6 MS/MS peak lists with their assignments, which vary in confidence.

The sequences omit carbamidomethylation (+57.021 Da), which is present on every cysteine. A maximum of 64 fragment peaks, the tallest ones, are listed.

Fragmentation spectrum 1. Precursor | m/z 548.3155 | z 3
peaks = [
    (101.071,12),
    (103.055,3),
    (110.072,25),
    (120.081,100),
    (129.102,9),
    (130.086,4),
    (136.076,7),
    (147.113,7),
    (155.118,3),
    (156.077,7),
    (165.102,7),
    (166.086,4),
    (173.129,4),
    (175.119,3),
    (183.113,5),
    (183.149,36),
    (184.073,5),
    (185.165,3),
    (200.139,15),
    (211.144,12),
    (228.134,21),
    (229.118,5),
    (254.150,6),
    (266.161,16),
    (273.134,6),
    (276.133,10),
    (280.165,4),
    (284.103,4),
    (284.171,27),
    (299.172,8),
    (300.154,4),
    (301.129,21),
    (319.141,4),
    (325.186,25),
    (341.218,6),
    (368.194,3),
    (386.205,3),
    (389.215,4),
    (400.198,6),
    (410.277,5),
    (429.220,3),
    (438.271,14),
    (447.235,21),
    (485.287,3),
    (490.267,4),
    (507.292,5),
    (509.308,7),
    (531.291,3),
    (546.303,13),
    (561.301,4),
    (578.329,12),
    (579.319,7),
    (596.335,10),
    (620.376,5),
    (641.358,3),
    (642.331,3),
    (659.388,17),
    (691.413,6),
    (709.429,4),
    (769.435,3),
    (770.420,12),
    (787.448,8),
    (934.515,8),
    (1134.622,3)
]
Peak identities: imm Q 101.071; imm H 110.072; imm F 120.081; y1-18 129.102; y1-17 130.086; imm Y 136.076; y1 147.113; a2 183.149; IN-28 internal 200.139; b2 211.144; IN internal 228.134; y2-18 266.161; YH-28 internal 273.134; FQ internal 276.133; y2 284.171; NLA internal 299.172; YH internal 301.129; b3 325.186; INL internal 341.218; NLAS internal 386.205; LFQ internal 389.215; VYH internal 400.198; a4 410.277; b4 438.271; y3 447.235; b5 509.308; y4 546.303; b6-18 578.329; b6-17 579.319; b6 596.335; y5 659.388; b7-18 691.413; b7 709.429; y6-17 770.420; y6 787.448; y7 934.515; y9 1134.622
ID: PINLASLFQLVYHK - high

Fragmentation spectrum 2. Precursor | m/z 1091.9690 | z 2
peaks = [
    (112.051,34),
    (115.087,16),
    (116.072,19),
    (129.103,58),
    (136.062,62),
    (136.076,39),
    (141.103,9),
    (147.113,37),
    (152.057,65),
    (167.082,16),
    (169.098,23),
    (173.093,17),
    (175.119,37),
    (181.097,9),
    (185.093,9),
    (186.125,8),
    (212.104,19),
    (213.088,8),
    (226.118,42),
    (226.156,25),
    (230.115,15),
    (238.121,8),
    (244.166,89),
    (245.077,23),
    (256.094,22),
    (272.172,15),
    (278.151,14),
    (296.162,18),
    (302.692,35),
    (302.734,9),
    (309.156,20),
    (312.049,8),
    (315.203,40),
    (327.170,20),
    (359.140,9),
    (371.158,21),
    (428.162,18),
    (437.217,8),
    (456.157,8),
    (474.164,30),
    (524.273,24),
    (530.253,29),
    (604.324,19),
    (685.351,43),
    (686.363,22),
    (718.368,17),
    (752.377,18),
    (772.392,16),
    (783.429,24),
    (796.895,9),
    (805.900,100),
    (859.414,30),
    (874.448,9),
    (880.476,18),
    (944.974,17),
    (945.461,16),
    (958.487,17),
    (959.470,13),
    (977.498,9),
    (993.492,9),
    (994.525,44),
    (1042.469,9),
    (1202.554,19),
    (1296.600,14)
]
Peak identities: y1-18 129.103; y1 147.113; y2-18 226.156; y2 244.166; PPT-18 internal 278.151; PPT internal 296.162; y3 315.203; b4-98 359.140; SADP internal 371.158; b5-98 474.164; PPTID internal 524.273; y7 685.351; y8 772.392; y16-18(2+) 796.895; y16(2+) 805.900; y9 859.414; y10 958.487; y12 1202.554
ID: S(+79.97)MSADPPTIDEVSSPSADAPK with an M+1 precursor - medium; alternatively SMS(+79.97)ADPPTIDEVSSPSADAPK with an M+1 precursor - very low

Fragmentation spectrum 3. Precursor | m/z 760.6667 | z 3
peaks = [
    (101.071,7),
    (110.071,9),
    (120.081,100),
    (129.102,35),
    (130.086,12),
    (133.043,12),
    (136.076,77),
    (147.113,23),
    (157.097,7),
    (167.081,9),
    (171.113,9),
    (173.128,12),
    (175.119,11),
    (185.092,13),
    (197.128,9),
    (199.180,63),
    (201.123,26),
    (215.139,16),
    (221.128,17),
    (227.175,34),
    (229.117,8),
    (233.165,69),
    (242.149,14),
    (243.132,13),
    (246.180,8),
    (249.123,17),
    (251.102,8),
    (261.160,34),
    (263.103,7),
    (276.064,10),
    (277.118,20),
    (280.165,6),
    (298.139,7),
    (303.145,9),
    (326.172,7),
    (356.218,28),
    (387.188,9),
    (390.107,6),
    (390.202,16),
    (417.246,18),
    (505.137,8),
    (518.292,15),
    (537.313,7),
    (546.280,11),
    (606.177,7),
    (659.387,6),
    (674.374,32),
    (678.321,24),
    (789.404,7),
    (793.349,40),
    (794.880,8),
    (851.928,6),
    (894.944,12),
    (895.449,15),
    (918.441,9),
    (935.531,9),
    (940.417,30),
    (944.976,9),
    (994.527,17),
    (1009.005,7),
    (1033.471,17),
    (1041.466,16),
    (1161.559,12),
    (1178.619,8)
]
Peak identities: imm F 120.081; y1-18 129.102; y1-17 130.086; imm C(cam) 133.043; imm Y 136.076; y1 147.113; LT-18 internal 197.128; a2 199.180; LT internal 215.139; TF-28 internal 221.128; b2 227.175; IE internal 243.132; y2 246.180; TF internal 249.123; FD internal 263.103; CD internal 276.064; b3 356.218; LTDG internal 387.188; DGGC internal 390.107; y4 417.246; y5 518.292; y6 678.321; y7 793.349; y8 940.417; y9 1041.466
ID: LIELTDGGCDYTFDCTGNVK with an M+2 precursor - high

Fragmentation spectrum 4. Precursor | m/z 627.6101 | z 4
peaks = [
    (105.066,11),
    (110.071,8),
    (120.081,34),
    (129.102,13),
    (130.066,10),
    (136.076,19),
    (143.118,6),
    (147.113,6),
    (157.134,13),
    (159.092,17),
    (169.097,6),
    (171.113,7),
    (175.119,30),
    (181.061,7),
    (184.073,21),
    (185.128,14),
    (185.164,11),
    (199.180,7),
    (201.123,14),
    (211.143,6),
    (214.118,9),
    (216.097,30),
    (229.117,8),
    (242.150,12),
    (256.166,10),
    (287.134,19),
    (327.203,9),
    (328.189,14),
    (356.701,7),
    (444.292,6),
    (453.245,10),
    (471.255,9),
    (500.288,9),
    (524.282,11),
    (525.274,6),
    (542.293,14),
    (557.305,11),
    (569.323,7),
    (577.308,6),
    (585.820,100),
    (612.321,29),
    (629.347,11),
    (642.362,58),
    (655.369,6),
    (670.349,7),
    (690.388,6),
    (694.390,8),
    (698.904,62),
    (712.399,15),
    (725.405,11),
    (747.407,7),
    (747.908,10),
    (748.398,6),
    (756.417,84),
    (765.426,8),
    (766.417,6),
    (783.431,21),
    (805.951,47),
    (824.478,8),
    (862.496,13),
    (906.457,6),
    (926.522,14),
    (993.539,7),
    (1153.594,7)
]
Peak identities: LG-28 internal 143.118; AL-28 internal 157.134; LG internal 171.113; y1 175.119; AL internal 185.128; TV internal 201.123; LP internal 211.143; b2 216.097; DL internal 229.117; ALG internal 242.150; ALA internal 256.166; b3 287.134; ALAA internal 327.203; LVD internal 328.189; b5-18 453.245; b5 471.255; y9(2+) 500.288; b6-18 524.282; b6 542.293; y10(2+) 557.305; y11-17(2+) 577.308; y11(2+) 585.820; y5-17 612.321; y5 629.347; y12(2+) 642.362; y13-17(2+) 690.388; b8-18 694.390; y13(2+) 698.904; b8 712.399; y6-17 725.405; y14-18(2+) 747.407; y14-17(2+) 747.908; y14(2+) 756.417; b9-18 765.426; b9 783.431; y15(2+) 805.951; y7-17 824.478; y16(2+) 862.496; y18(2+) 926.522
ID: SQALAALGALVDLLGNGTVLPSNRR with an M+1 precursor - high

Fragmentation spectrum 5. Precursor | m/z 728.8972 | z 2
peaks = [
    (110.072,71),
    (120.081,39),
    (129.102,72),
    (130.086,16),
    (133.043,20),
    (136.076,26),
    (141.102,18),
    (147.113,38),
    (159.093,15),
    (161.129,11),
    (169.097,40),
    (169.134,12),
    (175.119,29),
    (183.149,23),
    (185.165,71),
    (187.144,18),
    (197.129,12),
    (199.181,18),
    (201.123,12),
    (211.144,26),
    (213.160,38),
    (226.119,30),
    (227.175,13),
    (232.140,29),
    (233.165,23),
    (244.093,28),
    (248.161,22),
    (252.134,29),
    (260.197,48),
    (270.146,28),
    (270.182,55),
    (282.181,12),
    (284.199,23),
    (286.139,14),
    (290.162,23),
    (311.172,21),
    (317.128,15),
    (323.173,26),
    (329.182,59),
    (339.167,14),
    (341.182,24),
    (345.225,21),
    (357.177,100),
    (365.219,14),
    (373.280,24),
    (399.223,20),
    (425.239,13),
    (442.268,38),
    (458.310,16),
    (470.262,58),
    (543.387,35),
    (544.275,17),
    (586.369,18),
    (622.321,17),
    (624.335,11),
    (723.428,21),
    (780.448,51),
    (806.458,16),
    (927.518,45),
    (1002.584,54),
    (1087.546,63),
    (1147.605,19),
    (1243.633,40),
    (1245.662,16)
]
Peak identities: imm H 110.072; imm F 120.081; imm C(cam) 133.043; y1 175.119; a2 185.165; b2 213.160; y2 232.140; b3 270.182; IIG internal 284.199; GVC internal 317.128; y3 345.225; y4 458.310; y9(2+) 544.275; y5 586.369; y11(2+) 622.321; y6 723.428; y7 780.448; y8 927.518; y9 1087.546; y11 1243.633
ID: VIGVCFGHQIIGR with an M+1 precursor - high

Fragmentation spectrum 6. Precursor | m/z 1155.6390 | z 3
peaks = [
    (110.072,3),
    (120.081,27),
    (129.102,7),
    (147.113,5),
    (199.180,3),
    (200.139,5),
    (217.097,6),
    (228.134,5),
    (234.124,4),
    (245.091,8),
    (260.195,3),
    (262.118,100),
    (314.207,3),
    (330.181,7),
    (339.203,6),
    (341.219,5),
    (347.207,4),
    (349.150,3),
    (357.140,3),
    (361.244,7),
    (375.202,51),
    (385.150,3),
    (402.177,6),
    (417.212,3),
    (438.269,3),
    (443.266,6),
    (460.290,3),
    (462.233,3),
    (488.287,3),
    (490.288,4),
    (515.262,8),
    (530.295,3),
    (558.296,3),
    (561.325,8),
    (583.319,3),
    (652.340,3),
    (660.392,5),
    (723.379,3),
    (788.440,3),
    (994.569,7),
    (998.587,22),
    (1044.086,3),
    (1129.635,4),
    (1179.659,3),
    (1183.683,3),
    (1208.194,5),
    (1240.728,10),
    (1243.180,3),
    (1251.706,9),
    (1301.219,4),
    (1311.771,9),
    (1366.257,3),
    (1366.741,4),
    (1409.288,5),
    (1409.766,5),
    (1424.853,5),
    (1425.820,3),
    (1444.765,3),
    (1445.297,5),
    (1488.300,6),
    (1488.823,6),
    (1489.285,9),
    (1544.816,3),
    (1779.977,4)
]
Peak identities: imm H 110.072; imm F 120.081; y1-18 129.102; y1 147.113; NL-28 internal 200.139; NL internal 228.134; a2 234.124; b2-17 245.091; y2 260.195; b2 262.118; LLS internal 314.207; PIQ internal 339.203; NLL internal 341.219; a3 347.207; y3 361.244; b3 375.202; PIQV internal 438.269; a4 460.290; b4 488.287; y4 490.288; b5-17 558.296; y5 561.325; y6 660.392; y7 788.440; y20(2+) 994.569; y9 998.587; y21(2+) 1044.086; y24(2+) 1179.659; y11 1183.683; y25(2+) 1208.194; y12 1240.728; y26-17(2+) 1243.180; y26(2+) 1251.706; y27(2+) 1301.219; y13 1311.771; y29(2+) 1409.288; y14 1424.853; y31(2+) 1488.300
ID: FNLLSASEVSGTGLVHAGANLLAGGKPIQVAETLK with an M+2 precursor - high

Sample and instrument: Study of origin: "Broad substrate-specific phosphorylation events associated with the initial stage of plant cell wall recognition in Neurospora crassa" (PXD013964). Material from Neurospora crassa was analysed. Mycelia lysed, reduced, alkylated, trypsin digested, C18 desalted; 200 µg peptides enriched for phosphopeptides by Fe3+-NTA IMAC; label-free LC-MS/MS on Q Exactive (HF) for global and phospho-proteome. The protein sample was treated with trypsin for digestion.